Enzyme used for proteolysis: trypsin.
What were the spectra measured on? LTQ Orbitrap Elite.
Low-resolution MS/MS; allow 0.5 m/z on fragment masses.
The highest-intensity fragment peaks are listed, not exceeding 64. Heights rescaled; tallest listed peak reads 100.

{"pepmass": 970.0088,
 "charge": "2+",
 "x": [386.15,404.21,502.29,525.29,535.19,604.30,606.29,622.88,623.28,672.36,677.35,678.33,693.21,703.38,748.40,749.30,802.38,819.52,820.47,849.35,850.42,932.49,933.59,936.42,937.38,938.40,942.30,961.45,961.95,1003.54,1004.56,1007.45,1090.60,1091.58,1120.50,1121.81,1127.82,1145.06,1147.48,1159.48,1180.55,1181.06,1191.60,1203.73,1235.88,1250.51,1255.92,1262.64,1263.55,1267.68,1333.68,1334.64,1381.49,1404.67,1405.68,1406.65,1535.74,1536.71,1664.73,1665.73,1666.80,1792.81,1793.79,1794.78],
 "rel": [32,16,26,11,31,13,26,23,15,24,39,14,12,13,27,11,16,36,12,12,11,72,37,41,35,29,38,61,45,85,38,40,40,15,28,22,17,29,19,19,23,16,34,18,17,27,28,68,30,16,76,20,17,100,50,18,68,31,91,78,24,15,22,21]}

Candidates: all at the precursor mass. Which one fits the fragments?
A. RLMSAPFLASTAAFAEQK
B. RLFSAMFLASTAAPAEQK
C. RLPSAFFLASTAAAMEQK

C, i.e. RLPSAFFLASTAAAMEQK. Ion types: b and y; matched: 5 for A, 4 for B and 25 for C.

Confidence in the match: near certain, 99%
Peaks accounted for: 1404.67 is b14; 1664.73 is b16; 1003.54 is b9; 1665.73 is b16 isotope; 1333.68 is b13; 932.49 is b8; 1535.74 is b15; 1262.64 is b12; 961.45 is parent-H2O++; 1405.68 is b14 isotope; 961.95 is parent-NH3++; 936.42 is y9; 1090.60 is b10; 1007.45 is y10; 677.35 is y6; 1004.56 is b9 isotope; 933.59 is b8 isotope; 819.52 is b7; 1191.60 is b11; 386.15 is y3-H2O; 1536.71 is b15 isotope; 535.19 is y4; 1263.55 is b12 isotope; 1120.50 is y11; 748.40 is y7; 1250.51 is y12-NH3; 606.29 is y5; 502.29 is b9++; 672.36 is b6; 1334.64 is b13 isotope; 1267.68 is y12; 802.38 is b7-NH3; 404.21 is y3; 1091.58 is b10 isotope; 1792.81 is b17; 678.33 is y6 isotope; 820.47 is b7 isotope; 849.35 is y8; 749.30 is y7 isotope; 525.29 is b5